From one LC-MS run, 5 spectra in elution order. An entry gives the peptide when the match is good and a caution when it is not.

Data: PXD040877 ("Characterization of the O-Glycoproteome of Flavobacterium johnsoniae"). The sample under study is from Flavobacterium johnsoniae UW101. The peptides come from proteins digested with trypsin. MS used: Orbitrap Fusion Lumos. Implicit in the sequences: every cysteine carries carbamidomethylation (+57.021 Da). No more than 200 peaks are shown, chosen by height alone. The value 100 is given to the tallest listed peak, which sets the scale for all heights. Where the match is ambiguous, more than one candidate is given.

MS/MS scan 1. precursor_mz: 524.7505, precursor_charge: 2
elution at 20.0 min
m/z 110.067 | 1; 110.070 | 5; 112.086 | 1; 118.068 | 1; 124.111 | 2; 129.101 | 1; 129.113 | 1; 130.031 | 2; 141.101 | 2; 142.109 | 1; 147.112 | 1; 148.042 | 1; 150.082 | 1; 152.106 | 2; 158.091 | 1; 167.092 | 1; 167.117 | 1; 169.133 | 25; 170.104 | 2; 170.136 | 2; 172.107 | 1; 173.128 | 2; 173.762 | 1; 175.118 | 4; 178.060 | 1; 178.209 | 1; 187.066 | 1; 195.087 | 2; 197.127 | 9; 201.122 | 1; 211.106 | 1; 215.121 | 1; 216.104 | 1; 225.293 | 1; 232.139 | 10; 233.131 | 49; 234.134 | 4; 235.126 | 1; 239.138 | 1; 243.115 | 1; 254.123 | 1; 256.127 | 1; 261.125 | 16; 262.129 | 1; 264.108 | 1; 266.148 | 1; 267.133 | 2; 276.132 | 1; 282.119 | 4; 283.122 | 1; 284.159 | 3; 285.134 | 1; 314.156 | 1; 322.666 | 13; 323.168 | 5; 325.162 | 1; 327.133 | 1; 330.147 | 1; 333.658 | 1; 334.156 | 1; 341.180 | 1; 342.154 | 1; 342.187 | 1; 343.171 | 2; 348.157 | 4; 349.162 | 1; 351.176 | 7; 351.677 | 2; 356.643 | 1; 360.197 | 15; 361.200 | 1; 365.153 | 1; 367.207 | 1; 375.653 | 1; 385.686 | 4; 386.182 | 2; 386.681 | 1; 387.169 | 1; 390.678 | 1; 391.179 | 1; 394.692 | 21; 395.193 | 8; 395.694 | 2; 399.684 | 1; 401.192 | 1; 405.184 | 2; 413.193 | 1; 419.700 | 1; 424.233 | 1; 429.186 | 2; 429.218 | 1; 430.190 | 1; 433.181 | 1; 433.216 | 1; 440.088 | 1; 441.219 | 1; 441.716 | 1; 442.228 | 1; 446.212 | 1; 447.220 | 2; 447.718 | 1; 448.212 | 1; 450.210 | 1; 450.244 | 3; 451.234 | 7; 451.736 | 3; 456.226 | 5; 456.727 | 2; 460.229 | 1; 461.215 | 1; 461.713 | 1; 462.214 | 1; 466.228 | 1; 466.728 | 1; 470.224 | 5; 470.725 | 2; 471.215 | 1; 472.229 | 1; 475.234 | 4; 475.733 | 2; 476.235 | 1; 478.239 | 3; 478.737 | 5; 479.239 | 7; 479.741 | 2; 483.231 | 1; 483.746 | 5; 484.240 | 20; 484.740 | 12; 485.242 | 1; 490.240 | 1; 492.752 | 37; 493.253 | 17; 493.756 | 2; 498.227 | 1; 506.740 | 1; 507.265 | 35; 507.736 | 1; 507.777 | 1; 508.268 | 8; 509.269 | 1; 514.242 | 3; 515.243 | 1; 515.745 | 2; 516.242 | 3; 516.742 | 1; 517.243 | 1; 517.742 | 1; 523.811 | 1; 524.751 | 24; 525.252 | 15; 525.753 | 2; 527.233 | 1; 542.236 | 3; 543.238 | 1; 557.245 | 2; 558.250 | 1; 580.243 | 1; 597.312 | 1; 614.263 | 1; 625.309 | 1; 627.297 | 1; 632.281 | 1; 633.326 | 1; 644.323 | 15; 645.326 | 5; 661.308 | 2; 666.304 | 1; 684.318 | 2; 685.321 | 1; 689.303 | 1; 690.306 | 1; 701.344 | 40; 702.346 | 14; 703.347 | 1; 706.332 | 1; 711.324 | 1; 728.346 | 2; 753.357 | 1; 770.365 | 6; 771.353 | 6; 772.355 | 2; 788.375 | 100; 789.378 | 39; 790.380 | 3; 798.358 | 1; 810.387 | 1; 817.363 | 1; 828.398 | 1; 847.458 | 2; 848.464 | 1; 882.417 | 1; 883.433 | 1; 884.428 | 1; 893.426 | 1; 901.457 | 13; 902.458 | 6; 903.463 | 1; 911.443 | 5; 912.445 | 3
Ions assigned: y1 +R at 175.118 | y2 +G at 232.139 | y3 +Q at 360.197 | y4 +F at 507.265 | y5 +H at 644.323 | y5++ at 322.666 | y6 +G at 701.344 | y6++ at 351.176 | y7 +S at 788.375 | y7++ at 394.692 | y8 +L at 901.457 | y8++ at 451.234 | b2 +M[Oxidation]L at 261.125 | b3 +S at 348.157 | b5 +GH at 542.236 | b6 +F at 689.303 | b7 +Q at 817.363 | y1-NH3 at 158.091 | y3-H2O at 342.187 | y3-NH3 at 343.171 | y4-NH3 at 490.240 | y5-NH3 at 627.297 | y6-NH3 at 684.318 | y7-H2O at 770.365 | y7-NH3 at 771.353 | y7-H2O++ at 385.686 | y7-NH3++ at 386.182 | y8-H2O++ at 442.228 | b2-CH4SO at 197.127 | b2-H2O at 243.115 | b3-CH4SO at 284.159 | b3-H2O at 330.147 | b4-CH4SO at 341.180 | b4-H2O at 387.169 | b5-CH4SO at 478.239 | b6-CH4SO at 625.309 | b8-CH4SO at 810.387 | b8-NH3++ at 429.186 | a2 at 233.131 | a5 at 514.242 | a6 at 661.308 | precursor-CH4SO++ at 492.752 | precursor-H2O++ at 515.745 | precursor-NH3++ at 516.242 | precursor++ at 524.751 | int GH-CO at 167.092 | int LS-CO at 173.128 | int GH at 195.087 | int LS at 201.122 | int SGH-H2O at 264.108 | int FQ at 276.132 | int SGH at 282.119 | int HF at 285.134 | int GHF at 342.154 | int HFQ at 413.193 | immonium H at 110.070 | immonium R-NH3 at 112.086 | immonium R at 129.113 | a2 isotope at 234.134 | b2 isotope at 262.129 | int SGH isotope at 283.122 | y5++ isotope at 323.168 | b3 isotope at 349.162 | y6++ isotope at 351.677 | y3 isotope at 361.200 | y7-NH3++ isotope at 386.681 | y7++ isotope at 395.193 | y7++ 2nd isotope at 395.694 | y8++ isotope at 451.736 | precursor-CH4SO++ isotope at 493.253 | precursor-CH4SO++ 2nd isotope at 493.756 | y4 isotope at 508.268 | y4 2nd isotope at 509.269 | a5 isotope at 515.243 | precursor-NH3++ isotope at 516.742 | precursor-NH3++ 2nd isotope at 517.243 | precursor-NH3++ 3rd isotope at 517.742 | precursor++ isotope at 525.252 | precursor++ 2nd isotope at 525.753 | b5 isotope at 543.238 | y5 isotope at 645.326 | y6-NH3 isotope at 685.321 | b6 isotope at 690.306 | y6 isotope at 702.346 | y6 2nd isotope at 703.347 | y7-NH3 isotope at 772.355 | y7 isotope at 789.378 | y7 2nd isotope at 790.380 | y8 isotope at 902.458 | y8 2nd isotope at 903.463
Shortlist: {"M[Oxidation]LSGHFQGR": "99%"}

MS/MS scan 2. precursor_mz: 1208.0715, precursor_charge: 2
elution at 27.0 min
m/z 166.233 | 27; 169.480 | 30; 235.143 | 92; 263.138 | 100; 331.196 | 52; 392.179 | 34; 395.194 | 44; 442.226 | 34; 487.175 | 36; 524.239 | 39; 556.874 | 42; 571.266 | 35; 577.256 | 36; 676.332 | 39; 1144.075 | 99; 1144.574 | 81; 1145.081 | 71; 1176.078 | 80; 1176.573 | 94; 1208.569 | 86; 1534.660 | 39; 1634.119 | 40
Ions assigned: y3 +M[Oxidation]TK at 395.194 | y4 +E at 524.239 | b2 +VY at 263.138 | b6 at 676.332 | y3-CH4SO at 331.196 | a2 at 235.143 | precursor-CH4SO++ at 1176.078 | int YLD at 392.179 | precursor-CH4SO++ isotope at 1176.573
Shortlist: {"VYLDNASTTAM[Oxidation]RPEVVQEM[Oxidation]TK": "60%"}

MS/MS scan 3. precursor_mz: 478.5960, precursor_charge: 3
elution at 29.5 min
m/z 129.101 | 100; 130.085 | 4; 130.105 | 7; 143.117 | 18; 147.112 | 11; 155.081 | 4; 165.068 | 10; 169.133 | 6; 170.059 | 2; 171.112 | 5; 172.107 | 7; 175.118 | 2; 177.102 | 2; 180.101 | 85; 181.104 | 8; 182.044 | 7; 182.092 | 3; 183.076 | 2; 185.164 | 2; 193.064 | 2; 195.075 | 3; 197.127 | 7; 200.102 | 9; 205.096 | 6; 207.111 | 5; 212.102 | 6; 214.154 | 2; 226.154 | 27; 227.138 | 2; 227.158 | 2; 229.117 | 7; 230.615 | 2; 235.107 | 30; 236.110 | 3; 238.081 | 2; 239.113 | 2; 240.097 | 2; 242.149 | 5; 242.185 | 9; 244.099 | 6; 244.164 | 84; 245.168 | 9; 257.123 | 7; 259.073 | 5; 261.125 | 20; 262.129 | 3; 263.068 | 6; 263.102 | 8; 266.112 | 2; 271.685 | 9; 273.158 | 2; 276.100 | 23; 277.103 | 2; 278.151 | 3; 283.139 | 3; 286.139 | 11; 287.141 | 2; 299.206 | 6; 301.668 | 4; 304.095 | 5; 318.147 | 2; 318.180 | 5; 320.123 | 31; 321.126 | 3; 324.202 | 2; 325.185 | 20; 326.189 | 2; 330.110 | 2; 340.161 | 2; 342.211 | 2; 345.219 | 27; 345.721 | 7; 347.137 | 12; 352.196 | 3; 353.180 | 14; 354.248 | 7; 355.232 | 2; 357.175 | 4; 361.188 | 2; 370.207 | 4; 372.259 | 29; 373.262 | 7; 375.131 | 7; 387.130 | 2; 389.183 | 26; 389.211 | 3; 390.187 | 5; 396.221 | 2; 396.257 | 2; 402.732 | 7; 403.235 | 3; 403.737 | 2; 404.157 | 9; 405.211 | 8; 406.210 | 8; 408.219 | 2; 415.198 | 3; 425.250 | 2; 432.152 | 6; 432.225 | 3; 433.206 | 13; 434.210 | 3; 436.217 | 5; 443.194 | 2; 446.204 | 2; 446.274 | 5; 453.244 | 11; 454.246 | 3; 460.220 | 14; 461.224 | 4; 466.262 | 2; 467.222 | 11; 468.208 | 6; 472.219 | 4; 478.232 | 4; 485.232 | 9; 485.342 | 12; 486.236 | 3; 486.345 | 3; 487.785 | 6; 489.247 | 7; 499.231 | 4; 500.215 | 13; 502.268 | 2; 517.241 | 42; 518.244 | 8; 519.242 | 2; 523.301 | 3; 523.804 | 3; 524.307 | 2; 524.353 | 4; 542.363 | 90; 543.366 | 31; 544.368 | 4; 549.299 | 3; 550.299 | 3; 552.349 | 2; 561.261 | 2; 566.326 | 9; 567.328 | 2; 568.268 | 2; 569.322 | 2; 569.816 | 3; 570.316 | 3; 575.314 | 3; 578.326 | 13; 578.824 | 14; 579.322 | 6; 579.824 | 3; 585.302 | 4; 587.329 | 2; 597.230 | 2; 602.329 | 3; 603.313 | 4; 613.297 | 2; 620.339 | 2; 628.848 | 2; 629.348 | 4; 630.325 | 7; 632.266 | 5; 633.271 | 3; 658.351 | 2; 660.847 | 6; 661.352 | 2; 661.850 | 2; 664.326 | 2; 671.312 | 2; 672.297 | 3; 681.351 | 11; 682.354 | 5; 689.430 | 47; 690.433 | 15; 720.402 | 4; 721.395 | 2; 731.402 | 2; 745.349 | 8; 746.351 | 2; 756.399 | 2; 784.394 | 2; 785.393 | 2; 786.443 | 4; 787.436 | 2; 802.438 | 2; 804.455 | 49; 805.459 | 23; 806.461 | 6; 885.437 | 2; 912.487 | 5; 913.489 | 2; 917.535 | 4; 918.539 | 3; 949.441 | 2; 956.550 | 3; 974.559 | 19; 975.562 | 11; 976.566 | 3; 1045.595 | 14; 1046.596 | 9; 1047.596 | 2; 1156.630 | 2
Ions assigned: y1 +K at 147.112 | y2 +P at 244.164 | y3 +K at 372.259 | y4 +L at 485.342 | y5 +G at 542.363 | y5++ at 271.685 | y6 +F at 689.430 | y6++ at 345.219 | y7 +D at 804.455 | y7++ at 402.732 | y8 +I at 917.535 | y9 +G at 974.559 | y9++ at 487.785 | y10 +A at 1045.595 | y10++ at 523.301 | y11++ +Q at 587.329 | y12++ +M[Oxidation] at 660.847 | b2 +IM[Oxidation] at 261.125 | b3 +Q at 389.183 | b4 +A at 460.220 | b5 +G at 517.241 | b6 +I at 630.325 | b7 +D at 745.349 | b9 +FG at 949.441 | y1-H2O at 129.101 | y1-NH3 at 130.085 | y2-H2O at 226.154 | y2-NH3 at 227.138 | y3-H2O at 354.248 | y3-NH3 at 355.232 | y7-H2O at 786.443 | y7-NH3 at 787.436 | y9-H2O at 956.550 | y11-NH3 at 1156.630 | y11-H2O++ at 578.326 | y11-NH3++ at 578.824 | y12-CH4SO++ at 628.848 | b2-CH4SO at 197.127 | b3-CH4SO at 325.185 | b4-CH4SO at 396.221 | b4-NH3 at 443.194 | b5-CH4SO at 453.244 | b5-H2O at 499.231 | b5-NH3 at 500.215 | b6-CH4SO at 566.326 | b6-NH3 at 613.297 | b7-CH4SO at 681.351 | b9-CH4SO at 885.437 | a3 at 361.188 | a4 at 432.225 | a5 at 489.247 | a6 at 602.329 | int GI-CO at 143.117 | int GI at 171.112 | int QA-CO at 172.107 | int FG-CO at 177.102 | int QA at 200.102 | int FG at 205.096 | int ID at 229.117 | int DF-CO at 235.107 | int AGI at 242.149 | int LK at 242.185 | int QAG at 257.123 | int DF at 263.102 | int M[Oxidation]Q at 276.100 | int GID at 286.139 | int GLK at 299.206 | int FGL at 318.180 | int DFG at 320.123 | int M[Oxidation]QA at 347.137 | int AGID at 357.175 | int QAGI at 370.207 | int GLKP at 396.257 | int M[Oxidation]QAG at 404.157 | int GIDF at 433.206 | int FGLK at 446.274 | y1-H2O isotope at 130.105 | y2-H2O isotope at 227.158 | int DF-CO isotope at 236.110 | y2 isotope at 245.168 | b2 isotope at 262.129 | int M[Oxidation]Q isotope at 277.103 | int GID isotope at 287.141 | int DFG isotope at 321.126 | b3-CH4SO isotope at 326.189 | y6++ isotope at 345.721 | y3 isotope at 373.262 | b3 isotope at 390.187 | y7++ isotope at 403.235 | y7++ 2nd isotope at 403.737 | int GIDF isotope at 434.210 | b5-CH4SO isotope at 454.246 | b4 isotope at 461.224 | y4 isotope at 486.345 | b5 isotope at 518.244 | b5 2nd isotope at 519.242 | y10++ isotope at 523.804 | y10++ 2nd isotope at 524.307 | y5 isotope at 543.366 | y5 2nd isotope at 544.368 | b6-CH4SO isotope at 567.328 | y11-NH3++ isotope at 579.322 | y11-NH3++ 2nd isotope at 579.824 | y12++ isotope at 661.352 | y12++ 2nd isotope at 661.850 | b7-CH4SO isotope at 682.354 | y6 isotope at 690.433 | b7 isotope at 746.351 | y7 isotope at 805.459 | y7 2nd isotope at 806.461 | y8 isotope at 918.539 | y9 isotope at 975.562 | y9 2nd isotope at 976.566 | y10 isotope at 1046.596 | y10 2nd isotope at 1047.596
Shortlist: {"IM[Oxidation]QAGIDFGLKPK": "99%"}

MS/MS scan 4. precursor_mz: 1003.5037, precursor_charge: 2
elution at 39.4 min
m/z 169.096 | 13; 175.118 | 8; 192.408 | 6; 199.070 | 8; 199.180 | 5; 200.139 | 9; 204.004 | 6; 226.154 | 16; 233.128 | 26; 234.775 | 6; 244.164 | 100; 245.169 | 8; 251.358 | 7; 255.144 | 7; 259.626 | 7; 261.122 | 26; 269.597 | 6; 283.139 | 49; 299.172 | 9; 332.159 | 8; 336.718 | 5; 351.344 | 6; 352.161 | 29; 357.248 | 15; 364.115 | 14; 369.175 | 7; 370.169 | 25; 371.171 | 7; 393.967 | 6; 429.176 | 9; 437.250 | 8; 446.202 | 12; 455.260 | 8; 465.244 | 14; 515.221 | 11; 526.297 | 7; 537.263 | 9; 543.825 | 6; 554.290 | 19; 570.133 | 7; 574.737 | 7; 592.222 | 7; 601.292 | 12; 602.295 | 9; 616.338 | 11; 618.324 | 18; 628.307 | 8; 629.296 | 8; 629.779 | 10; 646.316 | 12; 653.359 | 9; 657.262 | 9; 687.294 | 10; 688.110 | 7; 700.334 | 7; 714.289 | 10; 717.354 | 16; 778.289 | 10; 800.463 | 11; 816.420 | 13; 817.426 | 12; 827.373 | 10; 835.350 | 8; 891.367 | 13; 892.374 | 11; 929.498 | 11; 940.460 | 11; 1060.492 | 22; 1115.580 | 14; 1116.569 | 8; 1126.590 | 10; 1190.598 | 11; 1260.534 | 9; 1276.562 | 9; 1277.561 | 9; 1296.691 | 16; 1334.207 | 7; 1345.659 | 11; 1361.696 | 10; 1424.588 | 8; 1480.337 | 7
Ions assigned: y2 +PK at 244.164 | y3 +L at 357.248 | y10 at 1190.598 | b2 +YP at 261.122 | b3 +A at 332.159 | b4 +N at 446.202 | b6 +SI at 646.316 | b7 +A at 717.354 | b8 +V at 816.420 | b10 +ED at 1060.492 | b12 +SE at 1276.562 | y2-H2O at 226.154 | y8-NH3 at 929.498 | y10-CH4SO at 1126.590 | y12-CH4SO at 1296.691 | b4-NH3 at 429.176 | b5-H2O at 515.221 | b6-H2O at 628.307 | b6-NH3 at 629.296 | b7-NH3 at 700.334 | a2 at 233.128 | a6 at 618.324 | int PAN at 283.139 | int SEM[Oxidation] at 364.115 | int PANS at 370.169 | int PANSIA at 554.290 | y2 isotope at 245.169 | int PANS isotope at 371.171 | b8 isotope at 817.426 | b12 isotope at 1277.561
Shortlist: {"YPANSIAVEDSEM[Oxidation]LLLPK": "98%"}

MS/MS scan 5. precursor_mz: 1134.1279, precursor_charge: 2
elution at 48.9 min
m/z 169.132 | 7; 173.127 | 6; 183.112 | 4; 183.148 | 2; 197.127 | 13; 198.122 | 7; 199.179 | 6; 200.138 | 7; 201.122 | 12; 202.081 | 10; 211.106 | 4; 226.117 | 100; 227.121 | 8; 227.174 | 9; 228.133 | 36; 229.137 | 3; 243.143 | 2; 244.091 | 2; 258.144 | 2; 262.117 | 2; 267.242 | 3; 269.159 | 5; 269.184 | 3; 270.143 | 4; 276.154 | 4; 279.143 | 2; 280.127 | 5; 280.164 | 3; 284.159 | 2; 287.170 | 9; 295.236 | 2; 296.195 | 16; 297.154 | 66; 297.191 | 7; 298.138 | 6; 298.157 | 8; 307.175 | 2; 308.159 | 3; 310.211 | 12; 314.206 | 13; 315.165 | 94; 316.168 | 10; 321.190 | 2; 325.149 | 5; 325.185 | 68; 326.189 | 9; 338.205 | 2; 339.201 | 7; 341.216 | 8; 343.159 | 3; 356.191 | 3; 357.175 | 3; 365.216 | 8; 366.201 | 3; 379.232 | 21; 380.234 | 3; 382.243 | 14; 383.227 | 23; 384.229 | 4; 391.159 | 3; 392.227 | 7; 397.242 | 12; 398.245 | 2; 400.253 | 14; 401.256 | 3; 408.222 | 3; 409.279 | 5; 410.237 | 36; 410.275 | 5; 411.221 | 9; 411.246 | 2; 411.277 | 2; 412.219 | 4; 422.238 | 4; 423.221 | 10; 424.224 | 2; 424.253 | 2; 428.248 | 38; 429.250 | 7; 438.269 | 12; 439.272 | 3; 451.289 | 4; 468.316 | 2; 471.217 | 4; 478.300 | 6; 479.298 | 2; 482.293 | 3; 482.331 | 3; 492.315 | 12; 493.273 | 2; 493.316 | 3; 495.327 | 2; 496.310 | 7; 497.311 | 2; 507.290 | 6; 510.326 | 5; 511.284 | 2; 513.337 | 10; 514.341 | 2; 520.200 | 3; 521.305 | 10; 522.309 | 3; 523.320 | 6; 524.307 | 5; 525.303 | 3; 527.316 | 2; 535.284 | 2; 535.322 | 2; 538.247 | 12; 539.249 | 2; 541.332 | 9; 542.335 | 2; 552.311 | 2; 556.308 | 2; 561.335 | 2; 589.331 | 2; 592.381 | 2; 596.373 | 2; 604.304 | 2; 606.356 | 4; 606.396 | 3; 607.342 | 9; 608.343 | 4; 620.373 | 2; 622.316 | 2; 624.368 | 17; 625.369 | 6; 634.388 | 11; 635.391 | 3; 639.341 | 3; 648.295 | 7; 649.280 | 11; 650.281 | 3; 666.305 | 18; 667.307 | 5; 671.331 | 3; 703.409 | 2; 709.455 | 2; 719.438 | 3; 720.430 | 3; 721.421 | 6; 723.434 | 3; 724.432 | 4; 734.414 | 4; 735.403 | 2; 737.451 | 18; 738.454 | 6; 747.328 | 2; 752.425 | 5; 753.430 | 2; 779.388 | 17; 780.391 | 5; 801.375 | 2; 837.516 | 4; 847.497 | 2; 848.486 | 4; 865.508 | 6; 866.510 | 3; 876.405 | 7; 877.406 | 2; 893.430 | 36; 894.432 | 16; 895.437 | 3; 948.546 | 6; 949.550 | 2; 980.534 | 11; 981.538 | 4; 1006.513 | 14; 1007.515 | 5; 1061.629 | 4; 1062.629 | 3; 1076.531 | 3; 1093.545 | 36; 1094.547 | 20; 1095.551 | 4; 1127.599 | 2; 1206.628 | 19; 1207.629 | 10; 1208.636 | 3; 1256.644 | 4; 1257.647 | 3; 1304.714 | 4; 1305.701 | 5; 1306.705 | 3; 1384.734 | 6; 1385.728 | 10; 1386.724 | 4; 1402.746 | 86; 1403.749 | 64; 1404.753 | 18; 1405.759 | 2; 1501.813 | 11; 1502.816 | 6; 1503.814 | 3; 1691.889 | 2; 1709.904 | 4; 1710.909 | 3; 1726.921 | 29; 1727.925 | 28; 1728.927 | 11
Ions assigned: y2 +EK at 276.154 | y3 +F at 423.221 | y4 +D at 538.247 | y5 +Q at 666.305 | y6 +I at 779.388 | y7 +N at 893.430 | y8 +I at 1006.513 | y9 +S at 1093.545 | y10 +I at 1206.628 | y11 +V at 1305.701 | y12 +P at 1402.746 | y13 +V at 1501.813 | y15 +PQ at 1726.921 | b2 +LN at 228.133 | b3 +S at 315.165 | b4 +L at 428.248 | b5 +L at 541.332 | b8 +PQV at 865.508 | b10 +PV at 1061.629 | y2-H2O at 258.144 | y5-H2O at 648.295 | y5-NH3 at 649.280 | y7-NH3 at 876.405 | y12-H2O at 1384.734 | y12-NH3 at 1385.728 | y15-NH3 at 1709.904 | b2-NH3 at 211.106 | b3-H2O at 297.154 | b3-NH3 at 298.138 | b4-H2O at 410.237 | b4-NH3 at 411.221 | b5-H2O at 523.320 | b5-NH3 at 524.307 | b6-H2O at 620.373 | b8-H2O at 847.497 | b8-NH3 at 848.486 | a2 at 200.138 | a3 at 287.170 | a4 at 400.253 | a5 at 513.337 | a8 at 837.516 | int VP-CO at 169.132 | int SL-CO at 173.127 | int SL-H2O at 183.112 | int VP at 197.127 | int PQ-CO at 198.122 | int LL-CO at 199.179 | int SL at 201.122 | int NS at 202.081 | int PQ at 226.117 | int LL at 227.174 | int QD at 244.091 | int VPV at 296.195 | int PVI at 310.211 | int SLL at 314.206 | int PQV at 325.185 | int LPQ at 339.201 | int INI at 341.216 | int NIQ at 356.191 | int IQD at 357.175 | int QDF at 391.159 | int PVIS at 397.242 | int VPVI at 409.279 | int PQVP at 422.238 | int QVPV at 424.253 | int LPQV at 438.269 | int NIQD at 471.217 | int PVISI at 510.326 | int QDFE at 520.200 | int PQVPV at 521.305 | int PVISIN at 624.368 | int PQVPVI at 634.388 | int PQ isotope at 227.121 | b2 isotope at 229.137 | b3-H2O isotope at 298.157 | b3 isotope at 316.168 | int PQV isotope at 326.189 | int PVIS isotope at 398.245 | a4 isotope at 401.256 | y3 isotope at 424.224 | b4 isotope at 429.250 | int LPQV isotope at 439.272 | a5 isotope at 514.341 | int PQVPV isotope at 522.309 | y4 isotope at 539.249 | b5 isotope at 542.335 | int PVISIN isotope at 625.369 | int PQVPVI isotope at 635.391 | y5-NH3 isotope at 650.281 | y5 isotope at 667.307 | y6 isotope at 780.391 | b8 isotope at 866.510 | y7-NH3 isotope at 877.406 | y7 isotope at 894.432 | y7 2nd isotope at 895.437 | y8 isotope at 1007.515 | b10 isotope at 1062.629 | y9 isotope at 1094.547 | y9 2nd isotope at 1095.551 | y10 isotope at 1207.629 | y10 2nd isotope at 1208.636 | y11 isotope at 1306.705 | y12-NH3 isotope at 1386.724 | y12 isotope at 1403.749 | y12 2nd isotope at 1404.753 | y12 3rd isotope at 1405.759 | y13 isotope at 1502.816 | y13 2nd isotope at 1503.814 | y15-NH3 isotope at 1710.909 | y15 isotope at 1727.925 | y15 2nd isotope at 1728.927
Shortlist: {"LNSLLPQVPVISINIQDFEK": "99%"}